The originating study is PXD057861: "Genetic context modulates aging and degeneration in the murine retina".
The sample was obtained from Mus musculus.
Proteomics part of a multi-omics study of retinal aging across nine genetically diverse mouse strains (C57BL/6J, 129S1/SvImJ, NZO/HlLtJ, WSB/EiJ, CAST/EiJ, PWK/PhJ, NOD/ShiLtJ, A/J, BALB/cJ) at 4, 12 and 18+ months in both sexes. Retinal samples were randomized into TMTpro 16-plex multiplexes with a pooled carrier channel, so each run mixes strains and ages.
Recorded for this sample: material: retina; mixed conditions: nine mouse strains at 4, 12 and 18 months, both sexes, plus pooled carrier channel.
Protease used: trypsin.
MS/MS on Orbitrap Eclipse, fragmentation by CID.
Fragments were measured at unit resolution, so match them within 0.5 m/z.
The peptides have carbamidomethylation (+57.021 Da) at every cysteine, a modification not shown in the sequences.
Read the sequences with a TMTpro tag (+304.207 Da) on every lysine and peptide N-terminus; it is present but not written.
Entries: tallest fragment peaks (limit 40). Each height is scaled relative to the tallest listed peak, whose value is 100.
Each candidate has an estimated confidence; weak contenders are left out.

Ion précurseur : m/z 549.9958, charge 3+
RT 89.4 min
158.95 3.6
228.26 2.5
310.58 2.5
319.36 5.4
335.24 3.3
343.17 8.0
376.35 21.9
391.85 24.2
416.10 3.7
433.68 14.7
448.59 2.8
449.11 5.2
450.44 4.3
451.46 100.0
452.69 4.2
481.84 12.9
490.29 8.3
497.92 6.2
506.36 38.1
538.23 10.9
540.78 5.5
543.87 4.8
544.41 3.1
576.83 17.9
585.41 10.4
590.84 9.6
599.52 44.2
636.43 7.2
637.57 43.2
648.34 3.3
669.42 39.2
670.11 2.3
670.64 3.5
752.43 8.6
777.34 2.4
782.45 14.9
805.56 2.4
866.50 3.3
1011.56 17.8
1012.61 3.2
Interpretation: APPVLNDWK, 0.99
Formula: C65[13C]14H124N14[15N]4O19; Mass error: +0.9 ppm; Intensity explained: 67%; Bonds covered: 6 of 8; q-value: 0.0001; Protein: DmX-like protein 2 (Dmxl2, Q8BPN8); Position in protein: 153-161; Protein's organism: Mus musculus; Stretches of unproven order: P2-V4
Ions assigned:
| m/z | ion |
|---|---|
| 451.46 | y1+ |
| 599.52 | b8++ |
| 669.42 | b4+ |
| 506.36 | b7++ |
| 391.85 | b5++ |
| 376.35 | b1+ |
| 1011.56 | b7+ |
| 782.45 | b5+ |
| 433.68 | y4++ |
| 752.43 | y3+ |
| 490.29 | y5++ |
| 319.36 | y2++ |
| 449.11 | b6++ |
| 158.95 | immonium W |
| 866.50 | y4+ |
| 335.24 | b4++ |
| 1012.61 | b7+ M+1 |